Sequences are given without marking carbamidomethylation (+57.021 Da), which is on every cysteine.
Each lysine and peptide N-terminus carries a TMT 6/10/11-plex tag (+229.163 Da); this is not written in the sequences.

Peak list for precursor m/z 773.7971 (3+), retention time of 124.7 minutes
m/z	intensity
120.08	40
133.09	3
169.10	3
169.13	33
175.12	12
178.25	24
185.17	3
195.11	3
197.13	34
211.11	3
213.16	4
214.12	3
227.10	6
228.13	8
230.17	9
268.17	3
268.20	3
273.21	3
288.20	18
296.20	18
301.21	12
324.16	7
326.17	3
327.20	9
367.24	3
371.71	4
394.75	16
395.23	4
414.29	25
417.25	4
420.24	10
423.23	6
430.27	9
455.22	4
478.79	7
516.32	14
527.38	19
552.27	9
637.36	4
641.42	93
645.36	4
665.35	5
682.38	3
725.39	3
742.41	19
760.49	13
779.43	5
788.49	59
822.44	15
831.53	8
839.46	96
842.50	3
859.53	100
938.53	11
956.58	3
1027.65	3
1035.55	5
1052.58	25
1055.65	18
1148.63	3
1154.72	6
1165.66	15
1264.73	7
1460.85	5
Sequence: AILNFAPVVLNVPPEVELR
Reliability: 99%
Mods: only the fixed ones; Elemental formula: C106[13C]4H180N25[15N]O28; Monoisotopic mass: 2318.3565 Da; Intensity explained: 91%; Taxon: Desulfitobacterium hafniense; Cleavage: one end was not made by the enzyme
What each peak is: 175.12 = y1, 288.20 = y2, 417.25 = y3, 516.32 = y4, 645.36 = y5, 742.41 = y6, 371.71 = y6++, 839.46 = y7, 420.24 = y7++, 938.53 = y8, 1052.58 = y9, 1165.66 = y10, 1264.73 = y11, 1460.85 = y13, 301.21 = b1, 414.29 = b2, 527.38 = b3, 641.42 = b4, 788.49 = b5, 859.53 = b6, 956.58 = b7, 1055.65 = b8, 1154.72 = b9, 725.39 = y6-NH3, 822.44 = y7-NH3, 1035.55 = y9-NH3, 1148.63 = y10-NH3, 842.50 = b6-NH3, 273.21 = a1, 760.49 = a5, 831.53 = a6, 1027.65 = a8, 169.10 = AP internal, 169.13 = PV-CO internal, 185.17 = VL-CO internal, 195.11 = PP internal, 197.13 = PV internal, 213.16 = VL internal, 214.12 = NV internal, 227.10 = PE internal, 228.13 = LN internal, 268.17 = APV internal, 296.20 = PVV internal, 324.16 = PPE internal, 326.17 = PEV internal, 327.20 = VLN internal, 367.24 = APVV internal, 423.23 = VPPE internal, 455.22 = PEVE internal, 552.27 = PPEVE internal, 665.35 = PPEVEL internal, 120.08 = Imm-F, 230.17 = cleaved tag

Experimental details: This one is from Desulfitobacterium hafniense DCB-2. The sample: strain: DCB-2; material: cells; extract: OFF-Gel peptide fraction; fraction: 02. Digestion of the proteins employed trypsin. The spectra come from Orbitrap Fusion Lumos, and fragmentation was by HCD.